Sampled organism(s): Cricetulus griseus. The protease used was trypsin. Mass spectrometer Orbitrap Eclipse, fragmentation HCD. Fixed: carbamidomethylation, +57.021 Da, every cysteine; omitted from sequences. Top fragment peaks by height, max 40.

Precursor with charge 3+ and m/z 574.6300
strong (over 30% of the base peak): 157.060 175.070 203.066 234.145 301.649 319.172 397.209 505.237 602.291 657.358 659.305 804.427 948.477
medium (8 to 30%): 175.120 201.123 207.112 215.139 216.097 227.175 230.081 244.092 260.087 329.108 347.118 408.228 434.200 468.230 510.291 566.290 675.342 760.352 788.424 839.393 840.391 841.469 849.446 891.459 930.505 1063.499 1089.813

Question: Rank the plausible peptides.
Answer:
* NELLHLELTGPADSGR [99%]

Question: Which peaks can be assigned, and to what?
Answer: y15 2+ 804.427, y6 2+ 301.649, y7 659.305, y5 505.237, y6 602.291, y3 319.172, y4 434.200, internal DSG 260.087, b2 244.092, y1 175.120, b7 849.446, y8 760.352, a2 216.097